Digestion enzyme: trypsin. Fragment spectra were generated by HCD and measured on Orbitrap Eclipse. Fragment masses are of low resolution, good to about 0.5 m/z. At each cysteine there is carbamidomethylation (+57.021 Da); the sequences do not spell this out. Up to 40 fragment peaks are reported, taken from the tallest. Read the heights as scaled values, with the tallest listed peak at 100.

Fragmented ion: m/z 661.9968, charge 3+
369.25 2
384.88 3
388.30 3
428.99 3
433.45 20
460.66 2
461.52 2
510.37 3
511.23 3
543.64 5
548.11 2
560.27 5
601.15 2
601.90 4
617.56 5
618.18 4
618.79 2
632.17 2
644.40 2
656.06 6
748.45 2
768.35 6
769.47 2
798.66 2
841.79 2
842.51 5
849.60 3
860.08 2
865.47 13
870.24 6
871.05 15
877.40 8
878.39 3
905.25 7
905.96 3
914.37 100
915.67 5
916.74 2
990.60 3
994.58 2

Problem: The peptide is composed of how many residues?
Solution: It has 17 residues.

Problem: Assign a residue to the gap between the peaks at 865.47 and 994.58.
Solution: The step is 129.11; glutamate (E) has residue mass 129.04 and matches it.

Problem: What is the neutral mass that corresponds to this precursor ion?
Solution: 1982.969 Da, i.e. (m/z − 1.00728) × 3.

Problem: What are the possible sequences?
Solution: {"RSFEVEEIEPPNSTPPR": "high"}

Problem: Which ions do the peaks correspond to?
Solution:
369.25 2 y3
384.88 3 none
388.30 3 none
428.99 3 none
433.45 20 y8^2
460.66 2 none
461.52 2 none
510.37 3 none
511.23 3 none
543.64 5 none
548.11 2 none
560.27 5 b9^2
601.15 2 none
601.90 4 none
617.56 5 none
618.18 4 none
618.79 2 none
632.17 2 none
644.40 2 none
656.06 6 none
748.45 2 b6
768.35 6 y7
769.47 2 y7 M+1
798.66 2 none
841.79 2 none
842.51 5 none
849.60 3 none
860.08 2 none
865.47 13 y8
870.24 6 none
871.05 15 y15^2
877.40 8 b7
878.39 3 b7 M+1
905.25 7 none
905.96 3 none
914.37 100 y16^2
915.67 5 none
916.74 2 none
990.60 3 b8
994.58 2 y9

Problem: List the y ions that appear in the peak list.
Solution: y3, y7, y8, y9, y15 and y16.

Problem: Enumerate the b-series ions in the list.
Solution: b6, b7, b8 and b9.